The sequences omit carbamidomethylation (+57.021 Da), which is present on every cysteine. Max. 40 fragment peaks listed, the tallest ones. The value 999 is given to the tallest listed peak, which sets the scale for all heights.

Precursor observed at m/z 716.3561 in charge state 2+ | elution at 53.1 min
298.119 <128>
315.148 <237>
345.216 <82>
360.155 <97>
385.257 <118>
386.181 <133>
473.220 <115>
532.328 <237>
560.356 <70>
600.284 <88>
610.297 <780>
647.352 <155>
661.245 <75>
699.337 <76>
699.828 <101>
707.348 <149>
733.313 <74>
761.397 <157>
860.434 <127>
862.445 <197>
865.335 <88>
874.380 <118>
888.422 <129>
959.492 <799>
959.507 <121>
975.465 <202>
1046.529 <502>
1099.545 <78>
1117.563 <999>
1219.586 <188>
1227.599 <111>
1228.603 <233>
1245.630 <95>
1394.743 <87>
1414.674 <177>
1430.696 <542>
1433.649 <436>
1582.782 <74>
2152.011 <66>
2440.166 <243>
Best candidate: WQASPTNDFPLR
Probability: 0.99
Calculated mass: 1430.6943 Da
Error: +2.4 ppm
Cleavages seen: 9 of 11
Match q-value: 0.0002
Matched peaks:
298.119 <128> <b2-NH3>
315.148 <237> <b2>
345.216 <82> <?>
360.155 <97> <internal DFP>
385.257 <118> <y3>
386.181 <133> <b3>
473.220 <115> <b4>
532.328 <237> <y4>
560.356 <70> <?>
600.284 <88> <?>
610.297 <780> <?>
647.352 <155> <y5>
661.245 <75> <?>
699.337 <76> <?>
699.828 <101> <?>
707.348 <149> <parent-H2O^2>
733.313 <74> <?>
761.397 <157> <y6>
860.434 <127> <?>
862.445 <197> <y7>
865.335 <88> <?>
874.380 <118> <?>
888.422 <129> <?>
959.492 <799> <y8>
959.507 <121> <?>
975.465 <202> <?>
1046.529 <502> <y9>
1099.545 <78> <y10-H2O>
1117.563 <999> <y10>
1219.586 <188> <?>
1227.599 <111> <y11-H2O>
1228.603 <233> <y11-NH3>
1245.630 <95> <y11>
1394.743 <87> <?>
1414.674 <177> <?>
1430.696 <542> <?>
1433.649 <436> <?>
1582.782 <74> <?>
2152.011 <66> <?>
2440.166 <243> <?>

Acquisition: The analysed material came from Adineta vaga. Recorded for this sample: material: whole animal soluble protein extract. Enzymatic digestion was performed using trypsin. Mass spectrometer used: timsTOF Pro.